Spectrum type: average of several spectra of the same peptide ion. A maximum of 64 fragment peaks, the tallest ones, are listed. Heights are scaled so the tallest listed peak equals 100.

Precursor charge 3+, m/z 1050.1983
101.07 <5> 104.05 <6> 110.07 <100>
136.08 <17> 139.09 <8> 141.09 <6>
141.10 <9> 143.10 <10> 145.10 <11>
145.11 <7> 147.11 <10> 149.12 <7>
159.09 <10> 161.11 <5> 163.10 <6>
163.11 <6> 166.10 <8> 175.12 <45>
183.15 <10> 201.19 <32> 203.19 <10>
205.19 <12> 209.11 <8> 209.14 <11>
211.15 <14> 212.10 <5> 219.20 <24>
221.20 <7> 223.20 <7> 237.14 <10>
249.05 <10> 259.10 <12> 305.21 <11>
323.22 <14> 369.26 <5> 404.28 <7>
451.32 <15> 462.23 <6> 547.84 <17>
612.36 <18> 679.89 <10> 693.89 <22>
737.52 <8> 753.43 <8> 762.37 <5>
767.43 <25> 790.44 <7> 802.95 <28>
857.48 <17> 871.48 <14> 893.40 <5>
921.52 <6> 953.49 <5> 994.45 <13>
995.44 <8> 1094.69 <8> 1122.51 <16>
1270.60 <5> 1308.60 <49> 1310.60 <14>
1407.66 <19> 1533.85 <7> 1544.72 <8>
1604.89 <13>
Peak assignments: 175.12 y1+, 762.37 y6+, 893.40 y7+, 994.45 y8+, 1122.51 y9+, 1308.60 y10+, 1407.66 y11+, 1544.72 y12+, 737.52 b1+, 369.26 b1++, 1094.69 b4+, 547.84 b4++, 612.36 b5++, 693.89 b6++, 1533.85 b7+, 767.43 b7++, 1604.89 b8+, 802.95 b8++, 871.48 b9++, 209.11 int. AH, 209.14 int. HV-CO, 237.14 int. HV, 101.07 imm. Q, 104.05 imm. M, 110.07 imm. H, 136.08 imm. Y, 159.09 imm. W, 305.21 cleaved tag, 995.44 y8+ iso1
Match: [+304.2054]-K[+304.2054]EIDEYFAHVWQTMQAC[+57.0215]IDR
Reliability: 0.99
Protein: L-serine dehydratase 1 (sdaA, P16095); Location: 203-222; Organism: Escherichia coli; Order not fixed by the main ion series: E2-D4, Q15-D19

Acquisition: The sample comes from Escherichia coli. Fragmentation = HCD.